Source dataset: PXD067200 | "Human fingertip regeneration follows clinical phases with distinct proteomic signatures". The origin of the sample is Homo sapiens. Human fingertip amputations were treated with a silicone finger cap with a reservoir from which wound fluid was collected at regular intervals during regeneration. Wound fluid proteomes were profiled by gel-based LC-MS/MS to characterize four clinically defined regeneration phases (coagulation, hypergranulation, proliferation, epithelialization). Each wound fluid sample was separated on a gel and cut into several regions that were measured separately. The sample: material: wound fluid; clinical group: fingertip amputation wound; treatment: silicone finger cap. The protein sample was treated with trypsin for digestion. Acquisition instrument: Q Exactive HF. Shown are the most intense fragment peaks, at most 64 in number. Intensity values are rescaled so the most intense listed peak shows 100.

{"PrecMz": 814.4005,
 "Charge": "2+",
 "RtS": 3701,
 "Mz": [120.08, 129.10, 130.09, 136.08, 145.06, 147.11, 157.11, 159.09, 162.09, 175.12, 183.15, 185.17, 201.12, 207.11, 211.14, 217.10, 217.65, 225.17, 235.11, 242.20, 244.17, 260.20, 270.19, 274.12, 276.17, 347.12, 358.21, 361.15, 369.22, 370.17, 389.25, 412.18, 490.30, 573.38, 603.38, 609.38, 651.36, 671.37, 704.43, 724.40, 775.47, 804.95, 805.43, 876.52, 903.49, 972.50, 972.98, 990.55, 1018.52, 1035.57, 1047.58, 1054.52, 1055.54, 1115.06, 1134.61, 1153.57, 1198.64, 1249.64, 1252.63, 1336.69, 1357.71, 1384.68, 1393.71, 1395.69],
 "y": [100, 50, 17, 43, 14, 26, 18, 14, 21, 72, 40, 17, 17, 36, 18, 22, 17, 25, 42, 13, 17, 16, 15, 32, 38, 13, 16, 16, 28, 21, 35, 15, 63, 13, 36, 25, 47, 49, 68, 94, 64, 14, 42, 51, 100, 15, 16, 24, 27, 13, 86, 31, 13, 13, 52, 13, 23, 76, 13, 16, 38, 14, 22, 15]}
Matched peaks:
* 120.08 = imm. F
* 1249.64 = y10
* 704.43 = y6
* 775.47 = y7
* 129.10 = y1-H2O
* 136.08 = imm. Y
* 235.11 = b2
* 207.11 = a2
* 274.12 = b3-H2O
* 147.11 = y1
* 217.10 = b2-H2O
* 130.09 = y1-NH3
* 244.17 = y2
* 361.15 = b4-H2O
Suggested sequence: AYGSHC[+71.0371]YALFLSPK
Probability: 70%